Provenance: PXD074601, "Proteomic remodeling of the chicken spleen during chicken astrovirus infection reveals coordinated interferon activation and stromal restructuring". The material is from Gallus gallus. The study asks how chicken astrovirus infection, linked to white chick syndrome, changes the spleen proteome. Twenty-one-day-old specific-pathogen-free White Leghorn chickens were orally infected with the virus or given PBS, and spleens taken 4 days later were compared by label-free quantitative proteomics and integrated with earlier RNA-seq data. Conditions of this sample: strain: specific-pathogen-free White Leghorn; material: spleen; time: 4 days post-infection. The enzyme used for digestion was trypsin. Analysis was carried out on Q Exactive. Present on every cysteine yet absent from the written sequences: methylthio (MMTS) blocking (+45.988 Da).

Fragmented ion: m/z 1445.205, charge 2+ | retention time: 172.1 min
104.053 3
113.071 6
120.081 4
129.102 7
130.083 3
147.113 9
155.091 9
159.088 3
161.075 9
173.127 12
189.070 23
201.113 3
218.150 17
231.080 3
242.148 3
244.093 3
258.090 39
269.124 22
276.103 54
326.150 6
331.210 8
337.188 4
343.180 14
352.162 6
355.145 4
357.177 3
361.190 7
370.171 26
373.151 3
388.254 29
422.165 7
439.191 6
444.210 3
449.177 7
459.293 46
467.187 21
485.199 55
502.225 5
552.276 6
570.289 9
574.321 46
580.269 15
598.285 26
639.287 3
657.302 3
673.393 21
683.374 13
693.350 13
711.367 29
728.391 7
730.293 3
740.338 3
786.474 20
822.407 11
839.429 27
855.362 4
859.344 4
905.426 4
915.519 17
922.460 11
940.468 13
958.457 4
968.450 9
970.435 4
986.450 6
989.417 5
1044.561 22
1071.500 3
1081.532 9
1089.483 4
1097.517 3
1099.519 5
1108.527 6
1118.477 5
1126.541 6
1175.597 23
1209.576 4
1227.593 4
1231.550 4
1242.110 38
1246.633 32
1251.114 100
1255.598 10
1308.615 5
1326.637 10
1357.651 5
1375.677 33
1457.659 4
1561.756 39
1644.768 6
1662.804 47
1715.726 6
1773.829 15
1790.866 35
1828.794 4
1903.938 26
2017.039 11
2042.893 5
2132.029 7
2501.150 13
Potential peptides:
- GMSIPGNTDLLQTWEAMEELVDAGLAK (firm)
Mods: none | Formula: C125H201N31O43S2 | Matched intensity: 71% | Bonds covered: 22 of 26 | Measured neutral mass: 2888.395 Da | Residues whose order the peaks leave open: G1-M2, P5-N7, G24-L25
Annotated peaks: 1251.114 -> y23^2+, 485.199 -> int(PGNTD), 276.103 -> b3, 1662.804 -> y15, 574.321 -> y6, 459.293 -> y5, 258.090 -> b3-H2O, 1561.756 -> y14, 1242.110 -> y23-H2O^2+, 1790.866 -> y16, 1375.677 -> y13, 1246.633 -> y12, 388.254 -> y4, 370.171 -> int(PGNT), 1903.938 -> y17, 598.285 -> int(PGNTDL), 189.070 -> b2, 1175.597 -> y11, 269.124 -> int(PGN), 1044.561 -> y10, 673.393 -> y7, 786.474 -> y8, 915.519 -> y9, 218.150 -> y2, 1773.829 -> y16-NH3, 2017.039 -> y18, 968.450 -> b10-H2O, 161.075 -> a2, 147.113 -> y1, 1081.532 -> b11-H2O, 2132.029 -> y19, 129.102 -> y1-H2O, 1644.768 -> y15-H2O, 986.450 -> b10, 1108.527 -> y20-NH3^2+, 1357.651 -> y13-H2O, 855.362 -> b9-H2O, 1209.576 -> b12-H2O, 1227.593 -> b12, 740.338 -> b8-H2O, 657.302 -> b7, 242.148 -> int(LQ), 244.093 -> int(DAG), 104.053 -> imm(M), 639.287 -> b7-H2O, 357.177 -> int(DAGL), 444.210 -> int(NTDL)